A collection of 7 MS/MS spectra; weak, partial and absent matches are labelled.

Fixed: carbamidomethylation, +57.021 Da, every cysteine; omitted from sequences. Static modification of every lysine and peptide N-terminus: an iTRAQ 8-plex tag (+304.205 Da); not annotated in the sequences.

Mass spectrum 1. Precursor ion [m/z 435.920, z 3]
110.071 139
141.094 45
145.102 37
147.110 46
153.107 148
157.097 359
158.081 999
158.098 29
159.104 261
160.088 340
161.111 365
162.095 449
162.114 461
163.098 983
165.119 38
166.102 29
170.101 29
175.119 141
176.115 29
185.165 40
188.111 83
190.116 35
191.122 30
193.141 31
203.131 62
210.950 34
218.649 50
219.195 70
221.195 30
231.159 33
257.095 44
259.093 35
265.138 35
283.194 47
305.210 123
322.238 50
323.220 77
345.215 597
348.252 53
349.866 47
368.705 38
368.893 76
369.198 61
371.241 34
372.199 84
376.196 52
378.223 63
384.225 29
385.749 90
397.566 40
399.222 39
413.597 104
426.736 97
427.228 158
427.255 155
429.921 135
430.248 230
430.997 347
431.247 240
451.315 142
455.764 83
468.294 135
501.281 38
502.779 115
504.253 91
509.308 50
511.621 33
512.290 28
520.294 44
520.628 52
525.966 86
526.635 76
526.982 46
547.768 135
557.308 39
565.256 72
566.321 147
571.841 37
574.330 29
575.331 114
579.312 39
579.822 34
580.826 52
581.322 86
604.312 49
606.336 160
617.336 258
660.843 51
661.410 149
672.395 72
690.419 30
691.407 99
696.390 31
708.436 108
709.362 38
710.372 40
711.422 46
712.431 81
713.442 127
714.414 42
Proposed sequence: RLDIQSNR (confidence 45%)
Fragment annotation: 175.119 -> y1 +R, 376.196 -> y3 +SN, 504.253 -> y4 +Q, 617.336 -> y5 +I, 231.159 -> b1 2+ +R, 345.215 -> b3 2+ +LD, 509.308 -> b6 2+ +IQS, 566.321 -> b7 2+ +N, 672.395 -> b3-NH3, 429.921 -> parent-H2O 3+, 430.248 -> parent-NH3 3+, 305.210 -> whole tag

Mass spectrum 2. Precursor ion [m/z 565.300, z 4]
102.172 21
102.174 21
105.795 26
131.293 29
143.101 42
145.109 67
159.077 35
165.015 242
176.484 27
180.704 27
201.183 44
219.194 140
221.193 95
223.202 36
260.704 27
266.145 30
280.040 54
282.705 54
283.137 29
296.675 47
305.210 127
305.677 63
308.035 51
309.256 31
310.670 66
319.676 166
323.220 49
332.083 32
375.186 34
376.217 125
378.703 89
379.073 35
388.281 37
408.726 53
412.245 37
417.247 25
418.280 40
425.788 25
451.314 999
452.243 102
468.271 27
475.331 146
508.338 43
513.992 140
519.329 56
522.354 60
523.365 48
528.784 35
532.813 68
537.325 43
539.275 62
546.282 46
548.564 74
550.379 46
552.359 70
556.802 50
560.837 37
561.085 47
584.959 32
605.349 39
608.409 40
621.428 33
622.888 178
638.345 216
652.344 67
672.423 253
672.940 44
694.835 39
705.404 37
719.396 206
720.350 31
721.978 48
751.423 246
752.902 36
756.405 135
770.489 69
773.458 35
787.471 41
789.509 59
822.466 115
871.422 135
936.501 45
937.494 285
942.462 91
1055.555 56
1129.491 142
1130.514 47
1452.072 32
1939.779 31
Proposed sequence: no peptide assigned

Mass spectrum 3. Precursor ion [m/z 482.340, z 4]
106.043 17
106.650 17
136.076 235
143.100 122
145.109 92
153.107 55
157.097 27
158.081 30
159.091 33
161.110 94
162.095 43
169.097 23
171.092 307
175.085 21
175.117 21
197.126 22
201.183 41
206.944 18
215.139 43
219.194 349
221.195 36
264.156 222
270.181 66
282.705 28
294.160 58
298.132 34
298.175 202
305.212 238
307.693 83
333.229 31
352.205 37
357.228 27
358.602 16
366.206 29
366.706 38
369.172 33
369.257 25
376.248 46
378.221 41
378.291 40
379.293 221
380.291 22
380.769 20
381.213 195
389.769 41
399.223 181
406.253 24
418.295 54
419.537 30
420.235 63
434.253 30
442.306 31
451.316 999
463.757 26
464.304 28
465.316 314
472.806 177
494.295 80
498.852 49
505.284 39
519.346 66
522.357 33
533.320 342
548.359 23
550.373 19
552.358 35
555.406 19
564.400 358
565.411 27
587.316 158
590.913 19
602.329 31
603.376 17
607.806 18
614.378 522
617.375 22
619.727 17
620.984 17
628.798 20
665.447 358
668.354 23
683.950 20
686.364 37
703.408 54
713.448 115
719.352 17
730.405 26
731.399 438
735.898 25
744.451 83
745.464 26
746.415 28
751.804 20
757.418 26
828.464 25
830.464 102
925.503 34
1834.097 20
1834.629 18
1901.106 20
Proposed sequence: unknown

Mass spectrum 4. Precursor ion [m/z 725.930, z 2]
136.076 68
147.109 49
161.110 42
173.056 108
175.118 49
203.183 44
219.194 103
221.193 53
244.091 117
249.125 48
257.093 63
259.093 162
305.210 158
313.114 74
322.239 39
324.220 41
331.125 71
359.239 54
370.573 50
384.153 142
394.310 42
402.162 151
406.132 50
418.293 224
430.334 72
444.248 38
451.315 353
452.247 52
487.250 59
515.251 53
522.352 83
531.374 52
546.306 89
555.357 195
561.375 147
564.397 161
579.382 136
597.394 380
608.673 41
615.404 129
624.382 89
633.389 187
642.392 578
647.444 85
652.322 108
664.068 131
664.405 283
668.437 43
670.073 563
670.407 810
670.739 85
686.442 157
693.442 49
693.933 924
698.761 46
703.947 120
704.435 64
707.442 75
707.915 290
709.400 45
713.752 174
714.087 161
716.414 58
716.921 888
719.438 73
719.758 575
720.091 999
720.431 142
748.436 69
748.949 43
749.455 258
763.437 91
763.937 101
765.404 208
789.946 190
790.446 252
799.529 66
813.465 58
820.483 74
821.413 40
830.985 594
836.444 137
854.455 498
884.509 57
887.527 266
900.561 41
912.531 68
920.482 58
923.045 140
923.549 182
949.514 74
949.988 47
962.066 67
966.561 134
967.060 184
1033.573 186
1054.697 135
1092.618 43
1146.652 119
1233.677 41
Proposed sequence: ILVSIM(ox)DALR (confidence 35%)
Fragment annotation: 175.118 -> y1 +R, 359.239 -> y3 +AL, 821.413 -> y7, 920.482 -> y8 +V, 1033.573 -> y9 +L, 418.293 -> b1 +I, 531.374 -> b2 +L, 1092.618 -> b7, 693.933 -> parent-CH4SO 2+, 716.921 -> parent-H2O 2+, 305.210 -> whole tag

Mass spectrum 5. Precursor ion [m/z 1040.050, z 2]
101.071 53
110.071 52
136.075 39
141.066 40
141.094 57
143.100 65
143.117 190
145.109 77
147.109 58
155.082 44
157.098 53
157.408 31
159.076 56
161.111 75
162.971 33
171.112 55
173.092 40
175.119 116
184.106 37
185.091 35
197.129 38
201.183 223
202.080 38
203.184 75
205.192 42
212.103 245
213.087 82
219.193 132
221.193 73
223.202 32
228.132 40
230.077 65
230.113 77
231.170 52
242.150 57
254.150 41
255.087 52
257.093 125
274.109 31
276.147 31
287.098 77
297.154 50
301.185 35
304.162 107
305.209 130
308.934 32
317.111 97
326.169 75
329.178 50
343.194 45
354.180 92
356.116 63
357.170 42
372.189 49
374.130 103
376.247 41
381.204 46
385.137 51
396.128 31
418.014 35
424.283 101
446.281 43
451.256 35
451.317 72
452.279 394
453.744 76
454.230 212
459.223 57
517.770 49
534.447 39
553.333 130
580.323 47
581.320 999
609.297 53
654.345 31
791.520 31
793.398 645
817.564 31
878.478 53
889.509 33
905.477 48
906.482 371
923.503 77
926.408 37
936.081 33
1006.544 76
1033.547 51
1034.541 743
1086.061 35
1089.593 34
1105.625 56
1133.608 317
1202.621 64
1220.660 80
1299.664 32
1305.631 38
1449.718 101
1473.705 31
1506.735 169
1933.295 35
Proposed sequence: FEPDLQVSGGDGIGTAVL (confidence 98%)
Modified residues: only the fixed ones
From protein: Uncharacterized protein (PHATRDRAFT_37443, B7G3U0)
Protein's organism: Phaeodactylum tricornutum
Fragment annotation: 231.170 -> y2 +VL, 452.279 -> b1 +F, 581.320 -> b2 +E, 793.398 -> b4 +PD, 906.482 -> b5 +L, 1034.541 -> b6 +Q, 1133.608 -> b7 +V, 1449.718 -> b11, 1506.735 -> b12 +G, 1202.621 -> b8-H2O, 424.283 -> a1, 553.333 -> a2, 1006.544 -> a6, 141.066 -> internal GT-H2O, 143.117 -> internal GI-CO, 155.082 -> internal TA-H2O, 159.076 -> internal GT, 171.112 -> internal GI, 173.092 -> internal TA, 185.091 -> internal PD-CO, 202.080 -> internal SGG, 212.103 -> internal GTA-H2O, 213.087 -> internal PD, 228.132 -> internal QV, 230.077 -> internal GGD, 230.113 -> internal GTA, 242.150 -> internal LQ, 287.098 -> internal GGDG, 326.169 -> internal PDL, 329.178 -> internal GIGT, 343.194 -> internal IGTA, 372.189 -> internal QVSG, 454.230 -> internal PDLQ, 101.071 -> imm Q, 305.209 -> whole tag

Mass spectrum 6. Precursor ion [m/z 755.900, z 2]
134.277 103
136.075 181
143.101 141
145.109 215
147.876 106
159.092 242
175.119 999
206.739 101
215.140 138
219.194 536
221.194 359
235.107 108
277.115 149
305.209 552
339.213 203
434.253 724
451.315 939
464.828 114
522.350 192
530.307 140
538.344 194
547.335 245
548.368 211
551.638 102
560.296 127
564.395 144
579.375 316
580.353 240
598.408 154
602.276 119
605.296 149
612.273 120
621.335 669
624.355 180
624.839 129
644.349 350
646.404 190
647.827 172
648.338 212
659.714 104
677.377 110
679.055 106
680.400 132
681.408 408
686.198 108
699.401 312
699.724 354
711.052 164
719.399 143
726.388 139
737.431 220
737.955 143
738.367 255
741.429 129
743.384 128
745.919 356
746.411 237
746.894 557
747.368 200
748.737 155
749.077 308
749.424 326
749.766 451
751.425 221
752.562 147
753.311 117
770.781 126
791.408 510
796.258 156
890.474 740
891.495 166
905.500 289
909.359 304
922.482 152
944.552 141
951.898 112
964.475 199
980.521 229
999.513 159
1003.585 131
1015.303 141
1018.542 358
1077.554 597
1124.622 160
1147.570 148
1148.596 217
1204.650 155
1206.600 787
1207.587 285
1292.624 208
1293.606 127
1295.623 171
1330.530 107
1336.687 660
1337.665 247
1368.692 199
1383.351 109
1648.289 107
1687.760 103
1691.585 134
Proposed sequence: ELVEDLFADR (confidence 35%)
Fragment annotation: 175.119 -> y1 +R, 621.335 -> y5, 964.475 -> y8 +VED, 1077.554 -> y9 +L, 434.253 -> b1 +E, 547.335 -> b2 +L, 646.404 -> b3 +V, 890.474 -> b5 +ED, 1336.687 -> b9, 746.894 -> parent-H2O 2+, 305.209 -> whole tag

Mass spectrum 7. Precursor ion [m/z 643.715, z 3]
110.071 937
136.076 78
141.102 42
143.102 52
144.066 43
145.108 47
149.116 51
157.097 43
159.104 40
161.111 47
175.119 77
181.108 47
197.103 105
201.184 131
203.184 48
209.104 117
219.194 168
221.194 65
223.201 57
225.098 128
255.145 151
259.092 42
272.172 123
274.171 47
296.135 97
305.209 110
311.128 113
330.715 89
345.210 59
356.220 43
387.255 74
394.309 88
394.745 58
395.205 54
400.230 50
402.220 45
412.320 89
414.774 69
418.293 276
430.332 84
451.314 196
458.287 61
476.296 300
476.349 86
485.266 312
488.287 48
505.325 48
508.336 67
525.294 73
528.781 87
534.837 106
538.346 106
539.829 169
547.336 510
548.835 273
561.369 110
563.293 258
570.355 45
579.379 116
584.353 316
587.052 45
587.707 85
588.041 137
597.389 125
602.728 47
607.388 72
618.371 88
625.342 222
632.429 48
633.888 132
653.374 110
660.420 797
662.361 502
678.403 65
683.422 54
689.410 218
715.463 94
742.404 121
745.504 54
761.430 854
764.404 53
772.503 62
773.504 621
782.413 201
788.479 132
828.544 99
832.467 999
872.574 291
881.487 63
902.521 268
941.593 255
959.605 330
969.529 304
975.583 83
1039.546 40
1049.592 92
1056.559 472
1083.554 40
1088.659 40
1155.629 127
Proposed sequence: LSPLLM(ox)IVSM(ox)GK (confidence 90%)
Modified residues: oxidation on M6 and oxidation on M10
From protein: Ankyrin repeat protein (PHATRDRAFT_36633, B7G1W8)
Protein's organism: Phaeodactylum tricornutum
Fragment annotation: 451.314 -> y1 +K, 508.336 -> y2 +G, 742.404 -> y4 +SM(ox), 418.293 -> b1 +L, 505.325 -> b2 +S, 715.463 -> b4 +PL, 828.544 -> b5 +L, 975.583 -> b6 +M(ox), 1088.659 -> b7 +I, 678.403 -> y4-CH4SO, 305.209 -> whole tag
Another precursor seems to contribute: LELLVSHAVVYQPR [z=3] - 175.119 -> y1, 272.172 -> y2, 400.230 -> y3, 547.336 -> b2, 563.293 -> y4, 660.420 -> b3, 662.361 -> y5, 761.430 -> y6, 773.504 -> b4, 832.467 -> y7, 872.574 -> b5, 959.605 -> b6

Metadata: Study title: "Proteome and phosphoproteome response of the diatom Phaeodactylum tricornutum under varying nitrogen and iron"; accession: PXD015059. Organism of origin: Phaeodactylum tricornutum. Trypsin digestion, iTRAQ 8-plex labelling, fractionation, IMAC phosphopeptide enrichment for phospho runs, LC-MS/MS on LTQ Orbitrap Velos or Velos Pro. Enzymatic digestion was performed using trypsin. Instrument of acquisition: LTQ Orbitrap Velos.